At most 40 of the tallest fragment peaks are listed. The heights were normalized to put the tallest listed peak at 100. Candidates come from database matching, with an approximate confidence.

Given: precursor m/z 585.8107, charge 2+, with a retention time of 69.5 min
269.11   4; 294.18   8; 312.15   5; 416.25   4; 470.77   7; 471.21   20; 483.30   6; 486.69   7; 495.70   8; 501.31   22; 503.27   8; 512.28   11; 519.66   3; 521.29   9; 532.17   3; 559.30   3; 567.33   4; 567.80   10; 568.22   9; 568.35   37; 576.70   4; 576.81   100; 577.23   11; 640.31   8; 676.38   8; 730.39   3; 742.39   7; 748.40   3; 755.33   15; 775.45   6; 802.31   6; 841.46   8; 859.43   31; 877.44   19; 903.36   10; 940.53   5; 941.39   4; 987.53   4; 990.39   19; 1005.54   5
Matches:
* ETVVRYEKF (very high)
Chemical formula: C54H83N13O16; Error: -1.0 ppm; Intensity explained: 49%; Backbone bonds with an ion: 7 of 8; Precursor neutral mass: 1169.607 Da; Stretches of unproven order: R5-Y6
Fragment matches:
m/z 294.18: y2
m/z 742.39: y5
m/z 841.46: y6
m/z 940.53: y7
m/z 470.77: y7 2+
m/z 521.29: y8 2+
m/z 748.40: b6
m/z 877.44: b7
m/z 1005.54: b8
m/z 503.27: b8 2+
m/z 312.15: b3-H2O
m/z 567.33: b5-H2O
m/z 730.39: b6-H2O
m/z 859.43: b7-H2O
m/z 987.53: b8-H2O
m/z 576.81: parent-H2O 2+
Probable co-eluting peptide: DDWDNRTSY [z=2] - y2 269.11, b4 532.17, y5 640.31, y6 755.33, b6 802.31, b7 903.36, b8 990.39

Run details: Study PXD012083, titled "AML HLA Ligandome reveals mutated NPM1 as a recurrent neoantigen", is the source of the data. The biological source of the sample is Homo sapiens. Conditions of this sample: material: peripheral blood mononuclear cells; clinical group: acute myeloid leukemia; extract: HLA-bound peptides (immunoprecipitation). Measurement was carried out with no protease digestion. Frag. method: CID.